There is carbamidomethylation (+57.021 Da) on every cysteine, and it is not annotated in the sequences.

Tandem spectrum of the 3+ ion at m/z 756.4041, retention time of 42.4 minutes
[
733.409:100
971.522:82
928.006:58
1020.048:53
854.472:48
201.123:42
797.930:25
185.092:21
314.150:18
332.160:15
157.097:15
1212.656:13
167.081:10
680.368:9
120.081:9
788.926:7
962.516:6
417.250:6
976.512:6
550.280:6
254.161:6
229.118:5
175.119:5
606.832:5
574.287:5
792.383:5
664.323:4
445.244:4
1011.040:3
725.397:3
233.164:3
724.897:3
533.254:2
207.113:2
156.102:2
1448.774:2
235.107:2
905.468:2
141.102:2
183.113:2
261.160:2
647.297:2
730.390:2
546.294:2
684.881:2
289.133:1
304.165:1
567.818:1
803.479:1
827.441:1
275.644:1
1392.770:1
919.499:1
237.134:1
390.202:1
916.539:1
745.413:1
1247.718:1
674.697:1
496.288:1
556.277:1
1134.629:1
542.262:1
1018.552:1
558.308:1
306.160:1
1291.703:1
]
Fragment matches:
- 175.119: y1
- 306.160: y2
- 550.280: y4
- 275.644: y4 2+
- 664.323: y5
- 792.383: y6
- 905.468: y7
- 1018.552: y8
- 558.308: y9 2+
- 1212.656: y10
- 606.832: y10 2+
- 684.881: y11 2+
- 733.409: y12 2+
- 797.930: y13 2+
- 854.472: y14 2+
- 928.006: y15 2+
- 971.522: y16 2+
- 1020.048: y17 2+
- 680.368: y17 3+
- 229.118: b2
- 289.133: y2-NH3
- 533.254: y4-NH3
- 647.297: y5-NH3
- 1448.774: y12-NH3
- 724.897: y12-NH3 2+
- 788.926: y13-H2O 2+
- 919.499: y15-NH3 2+
- 962.516: y16-H2O 2+
- 1011.040: y17-H2O 2+
- 542.262: b5-H2O
- 201.123: a2
- 157.097: int. PS-CO
- 167.081: int. PS-H2O
- 185.092: int. PS
- 207.113: int. SF-CO
- 233.164: int. FI-CO
- 235.107: int. SF
- 254.161: int. PR
- 261.160: int. FI
- 314.150: int. PSF-H2O
- 332.160: int. PSF
- 390.202: int. FIE
- 445.244: int. IPSF
- 496.288: int. IEPR
- 574.287: int. PSFIE
- 120.081: F immonium
- 725.397: y12-NH3 2+ iso1
Peptide call: DIPSFIEPRPPLIQNPFMR
Estimated confidence: secure, 99%
Modifications: none
Error: -1.2 ppm
Explained intensity: 94%
Measured neutral mass: 2266.190 Da

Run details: Protease for the digest: trypsin. Analysis was carried out on Orbitrap Fusion.